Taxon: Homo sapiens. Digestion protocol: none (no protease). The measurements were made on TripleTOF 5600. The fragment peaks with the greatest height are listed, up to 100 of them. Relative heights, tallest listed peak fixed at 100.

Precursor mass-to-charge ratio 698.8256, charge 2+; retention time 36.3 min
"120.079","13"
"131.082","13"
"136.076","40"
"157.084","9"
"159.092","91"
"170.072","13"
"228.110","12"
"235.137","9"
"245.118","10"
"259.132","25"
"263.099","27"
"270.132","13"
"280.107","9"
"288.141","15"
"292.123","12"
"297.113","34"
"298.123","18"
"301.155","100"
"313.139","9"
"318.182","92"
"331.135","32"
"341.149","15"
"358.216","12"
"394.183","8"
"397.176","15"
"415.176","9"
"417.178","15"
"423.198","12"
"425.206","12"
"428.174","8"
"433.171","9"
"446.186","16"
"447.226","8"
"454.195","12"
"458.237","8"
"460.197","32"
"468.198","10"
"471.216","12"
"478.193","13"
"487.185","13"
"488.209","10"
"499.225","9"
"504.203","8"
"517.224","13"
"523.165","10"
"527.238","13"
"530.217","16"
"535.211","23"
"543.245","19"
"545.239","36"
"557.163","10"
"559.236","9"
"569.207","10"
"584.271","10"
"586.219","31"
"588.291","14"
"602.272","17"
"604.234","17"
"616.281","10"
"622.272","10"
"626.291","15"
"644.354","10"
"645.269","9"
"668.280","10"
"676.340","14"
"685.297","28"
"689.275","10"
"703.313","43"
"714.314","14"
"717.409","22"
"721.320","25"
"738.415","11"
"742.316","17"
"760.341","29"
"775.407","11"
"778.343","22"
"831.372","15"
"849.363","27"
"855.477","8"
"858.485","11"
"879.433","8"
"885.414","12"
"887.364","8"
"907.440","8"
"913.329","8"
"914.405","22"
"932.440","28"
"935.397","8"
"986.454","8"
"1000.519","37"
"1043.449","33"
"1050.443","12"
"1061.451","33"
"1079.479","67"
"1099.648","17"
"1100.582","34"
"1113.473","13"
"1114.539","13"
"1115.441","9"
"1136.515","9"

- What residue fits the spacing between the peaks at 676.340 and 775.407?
  The gap is 99.067, which matches valine (V), residue mass 99.068.

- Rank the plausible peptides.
  SAGDFGSVGATEWL
How sure: 0.99

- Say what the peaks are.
  318.18 -> y2, 447.23 -> y3, 676.34 -> y6, 775.41 -> y7, 478.19 -> b5, 535.21 -> b6, 721.32 -> b8, 778.34 -> b9, 849.36 -> b10, 1079.48 -> b12, 604.23 -> b7-H2O, 703.31 -> b8-H2O, 760.34 -> b9-H2O, 831.37 -> b10-H2O, 1061.45 -> b12-H2O, 131.08 -> a2, 301.16 -> internal GSVG, 417.18 -> internal TEW, 120.08 -> immonium F, 159.09 -> immonium W

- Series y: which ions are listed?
  y2, y3, y6 and y7.

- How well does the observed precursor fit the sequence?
  Against the calculated m/z of 698.8226, the error is +4.3 ppm.